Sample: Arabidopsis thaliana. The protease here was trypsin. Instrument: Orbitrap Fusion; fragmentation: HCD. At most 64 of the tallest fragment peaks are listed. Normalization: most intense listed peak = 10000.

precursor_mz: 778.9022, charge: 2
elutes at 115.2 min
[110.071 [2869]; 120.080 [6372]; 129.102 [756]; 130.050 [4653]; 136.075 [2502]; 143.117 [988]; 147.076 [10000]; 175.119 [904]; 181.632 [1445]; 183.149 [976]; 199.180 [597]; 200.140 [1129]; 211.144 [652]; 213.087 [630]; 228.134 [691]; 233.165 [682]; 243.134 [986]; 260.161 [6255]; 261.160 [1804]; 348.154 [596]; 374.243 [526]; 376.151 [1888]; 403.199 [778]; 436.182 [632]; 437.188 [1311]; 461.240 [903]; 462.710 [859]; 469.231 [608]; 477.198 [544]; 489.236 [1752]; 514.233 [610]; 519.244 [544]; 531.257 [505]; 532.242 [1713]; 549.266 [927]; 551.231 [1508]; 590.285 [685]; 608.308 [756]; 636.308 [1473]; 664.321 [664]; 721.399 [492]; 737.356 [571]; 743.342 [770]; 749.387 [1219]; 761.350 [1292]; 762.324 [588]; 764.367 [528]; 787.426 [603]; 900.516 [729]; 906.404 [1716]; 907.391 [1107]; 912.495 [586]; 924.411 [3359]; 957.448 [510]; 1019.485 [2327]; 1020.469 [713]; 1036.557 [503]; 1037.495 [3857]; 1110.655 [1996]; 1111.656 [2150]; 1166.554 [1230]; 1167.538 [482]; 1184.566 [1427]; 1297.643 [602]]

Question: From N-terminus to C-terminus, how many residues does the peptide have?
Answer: 13 residues long.

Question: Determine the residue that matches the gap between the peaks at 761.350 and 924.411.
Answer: Peak-to-peak difference 163.061; matches tyrosine (Y), residue mass 163.063.

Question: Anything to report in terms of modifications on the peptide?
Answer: No modification to report.

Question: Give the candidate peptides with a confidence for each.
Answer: QVGYTPDYLFLLQ [99%]

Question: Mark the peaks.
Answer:
| m/z | ion |
|---|---|
| 147.076 | y1 |
| 120.080 | F immonium |
| 260.161 | y2 |
| 130.050 | y1-NH3 |
| 1037.495 | b9 |
| 924.411 | b8 |
| 136.075 | Y immonium |
| 1019.485 | b9-H2O |
| 376.151 | int PDY |
| 261.160 | int LF |
| 489.236 | int PDYL |
| 906.404 | b8-H2O |
| 532.242 | b5-NH3 |
| 1184.566 | b10 |
| 761.350 | b7 |
| 1166.554 | b10-H2O |
| 749.387 | int PDYLFL |
| 200.140 | a2 |
| 907.391 | b8-NH3 |
| 243.134 | y2-NH3 |
| 549.266 | b5 |
| 743.342 | b7-H2O |
| 1020.469 | b9-NH3 |
| 228.134 | b2 |
| 233.165 | int LF-CO |
| 213.087 | int PD |
| 1297.643 | b11 |
| 477.198 | int YTPD |
| 374.243 | int LFL |
| 531.257 | b5-H2O |
| 1167.538 | b10-NH3 |

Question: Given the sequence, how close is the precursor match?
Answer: With a calculated m/z of 778.9034, the error comes to -1.5 ppm.

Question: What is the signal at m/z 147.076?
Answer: At m/z 147.076: y1, corresponding to the last residue (Q), charge 1+.

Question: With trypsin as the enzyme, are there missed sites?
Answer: There are none.

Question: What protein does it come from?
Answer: Clathrin heavy chain 2 (CHC2, Q0WLB5), residues 520 to 532.